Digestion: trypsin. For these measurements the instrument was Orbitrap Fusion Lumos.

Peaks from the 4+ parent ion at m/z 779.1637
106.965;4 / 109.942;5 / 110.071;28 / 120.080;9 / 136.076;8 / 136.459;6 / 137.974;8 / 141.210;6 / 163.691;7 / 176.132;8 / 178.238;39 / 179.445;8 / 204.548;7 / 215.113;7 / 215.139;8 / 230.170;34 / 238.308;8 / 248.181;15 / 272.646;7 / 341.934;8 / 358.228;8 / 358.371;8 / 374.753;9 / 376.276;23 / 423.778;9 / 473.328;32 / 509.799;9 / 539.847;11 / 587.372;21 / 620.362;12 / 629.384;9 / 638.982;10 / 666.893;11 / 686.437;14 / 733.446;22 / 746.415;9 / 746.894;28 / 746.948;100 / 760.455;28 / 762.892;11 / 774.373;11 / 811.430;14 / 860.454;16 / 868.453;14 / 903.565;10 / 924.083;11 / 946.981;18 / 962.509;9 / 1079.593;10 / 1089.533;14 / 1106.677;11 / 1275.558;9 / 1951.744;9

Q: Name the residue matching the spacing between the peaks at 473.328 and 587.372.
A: Observed 114.044, residue mass 114.043, matched to asparagine (N).

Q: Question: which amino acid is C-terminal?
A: Lysine, i.e. K.

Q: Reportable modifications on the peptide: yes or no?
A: Yes. Modification entry: a TMT 6/10/11-plex tag on the N-terminus, a TMT 6/10/11-plex tag on K1, carbamidomethylation on C5, carbamidomethylation on C8 and a TMT 6/10/11-plex tag on K20.

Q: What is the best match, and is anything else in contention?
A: {"(+229.16)-K(+229.16)FVLC(+57.02)PEC(+57.02)ENPETDLHVNPK(+229.16)": "99%"}

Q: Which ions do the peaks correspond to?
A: {"110.071": "Imm-H", "120.080": "Imm-F", "230.170": "whole tag", "376.276": "y(1)", "473.328": "y(2)", "587.372": "y(3)", "666.893": "b(7)++", "686.437": "y(4)", "746.894": "b(8)++", "811.430": "b(9)++", "868.453": "b(10)++", "1089.533": "b(14)++", "1106.677": "b(5)"}

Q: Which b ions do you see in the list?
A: b5, b7, b8, b9, b10 and b14.

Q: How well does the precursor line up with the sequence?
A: The error is -1.2 ppm, given a calculated m/z of 779.1646.